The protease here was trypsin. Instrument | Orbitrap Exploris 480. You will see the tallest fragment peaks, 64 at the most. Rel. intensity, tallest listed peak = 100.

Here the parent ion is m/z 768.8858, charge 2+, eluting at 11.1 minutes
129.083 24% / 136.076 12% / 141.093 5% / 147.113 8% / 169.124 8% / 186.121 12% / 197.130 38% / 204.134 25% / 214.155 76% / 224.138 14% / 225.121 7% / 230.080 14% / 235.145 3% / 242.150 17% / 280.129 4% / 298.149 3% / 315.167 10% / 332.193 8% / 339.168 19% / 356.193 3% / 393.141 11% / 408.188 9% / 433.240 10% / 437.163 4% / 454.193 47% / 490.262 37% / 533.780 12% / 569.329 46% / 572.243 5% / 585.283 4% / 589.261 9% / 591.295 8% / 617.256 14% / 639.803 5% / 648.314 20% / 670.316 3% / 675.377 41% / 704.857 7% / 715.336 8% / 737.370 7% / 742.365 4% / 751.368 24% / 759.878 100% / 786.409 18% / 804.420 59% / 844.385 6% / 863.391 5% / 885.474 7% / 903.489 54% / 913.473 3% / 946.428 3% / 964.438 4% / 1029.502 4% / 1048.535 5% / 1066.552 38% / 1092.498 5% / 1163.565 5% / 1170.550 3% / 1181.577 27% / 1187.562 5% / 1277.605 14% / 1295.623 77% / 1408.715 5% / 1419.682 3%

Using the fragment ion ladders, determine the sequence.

Precursor m/z 768.8858, charge 2+, neutral mass 1535.757 Da.

From the C-terminus, the y series, with water plus one proton (19.018) as its origin:
y1 147.113: +128.095 = K
y2 204.134: +57.021 = G
y3 332.193: +128.059 = Q
y4 433.240: +101.047 = T
y5 490.262: +57.022 = G
y6 675.377: +185.115 = K(+57.02)
y7 804.420: +129.043 = E
y8 903.489: +99.069 = V
y9 1066.552: +163.063 = Y
y10 1181.577: +115.025 = D
y11 1295.623: +114.046 = N
y12 1408.715: +113.092 = L/I
Taking the last y ion from MH+ leaves 128.05 = Q

b ladder, read from the N-terminal end, beginning with a proton (1.007):
b2 242.150: +241.143 = a mass that would fit L/I + Q
b3 356.193: +114.043 = N

The spectrum matches QINDYVEK[Carbamidomethyl]GTQGK, whose calculated mass is 1535.758 Da. Telling L from I takes more than these masses.

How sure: good, 90%
Identified fragments:
y1 147.113
y2 204.134
y3 332.193
y4 433.240
y5 490.262
y6 675.377
y7 804.420
y8 903.489
y9 1066.552
y9²⁺ 533.780
y10 1181.577
y10²⁺ 591.295
y11 1295.623
y11²⁺ 648.314
y12 1408.715
y12²⁺ 704.857
b2 242.150
b3 356.193
y3-NH3 315.167
y7-H2O 786.409
y8-H2O 885.474
y9-H2O 1048.535
y10-H2O 1163.565
y11-H2O 1277.605
y11-NH3²⁺ 639.803
b2-H2O 224.138
b2-NH3 225.121
b3-NH3 339.168
b4-NH3 454.193
b5-NH3 617.256
b6-H2O 715.336
b7-H2O 844.385
b8-H2O 1029.502
b10-H2O 1187.562
a2 214.155
prec-H2O²⁺ 759.878
internal NDY 393.141
Y immonium 136.076